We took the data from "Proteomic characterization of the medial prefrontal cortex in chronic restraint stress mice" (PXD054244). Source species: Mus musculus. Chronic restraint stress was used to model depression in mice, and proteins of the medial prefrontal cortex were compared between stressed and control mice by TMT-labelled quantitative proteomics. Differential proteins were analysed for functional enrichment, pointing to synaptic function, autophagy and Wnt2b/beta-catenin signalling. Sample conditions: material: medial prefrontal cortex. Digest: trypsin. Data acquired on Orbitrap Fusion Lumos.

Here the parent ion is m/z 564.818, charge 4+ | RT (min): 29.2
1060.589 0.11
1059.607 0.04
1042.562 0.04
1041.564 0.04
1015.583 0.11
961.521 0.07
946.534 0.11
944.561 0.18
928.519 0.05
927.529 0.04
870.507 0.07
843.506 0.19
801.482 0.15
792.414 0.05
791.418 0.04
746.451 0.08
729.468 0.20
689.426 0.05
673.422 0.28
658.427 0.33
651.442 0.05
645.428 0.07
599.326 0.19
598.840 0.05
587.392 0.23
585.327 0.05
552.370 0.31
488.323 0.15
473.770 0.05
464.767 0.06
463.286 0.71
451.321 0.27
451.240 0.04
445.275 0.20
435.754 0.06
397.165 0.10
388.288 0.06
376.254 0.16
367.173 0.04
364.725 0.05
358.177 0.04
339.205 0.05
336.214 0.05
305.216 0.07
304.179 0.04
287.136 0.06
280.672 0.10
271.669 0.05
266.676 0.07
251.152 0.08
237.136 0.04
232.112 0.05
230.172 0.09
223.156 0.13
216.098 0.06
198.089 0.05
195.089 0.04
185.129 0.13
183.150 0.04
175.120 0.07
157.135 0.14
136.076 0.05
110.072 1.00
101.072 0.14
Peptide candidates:
1) (tmtpro)-ASPLQC(cam)VHIAEGHTK(tmtpro)	0.99
Modifications: a TMTpro tag on the N-terminus, carbamidomethylation on C6 and a TMTpro tag on K15; Formula: C86[13C]14H164N24[15N]4O28S; Theoretical neutral mass: 2255.2342 Da; Matched intensity: 66%; Measured neutral mass: 2255.243 Da
Ions assigned: Q immonium (101.072); H immonium (110.072); internal IA-CO (157.135); internal IA (185.129); internal GH (195.089); internal HI-CO (223.156); internal VH (237.136); internal HI (251.152); tag ion (305.216); y3-H2O++ (336.214); internal PLQ (339.205); y4-H2O++ (364.725); b1 (376.254); internal C(cam)VH (397.165); b2-H2O (445.275); y1 (451.321); b2 (463.286); y6-H2O++ (464.767); y6++ (473.770); y2 (552.370); y8++ (598.840); b8++ (599.326); a4 (645.428); b4 (673.422); y3 (689.426); y4 (746.451); y11++ (792.414); b5 (801.482); y6-H2O (928.519); y6 (946.534); b6 (961.521); b7-H2O (1042.562); y7 (1059.607); b7 (1060.589)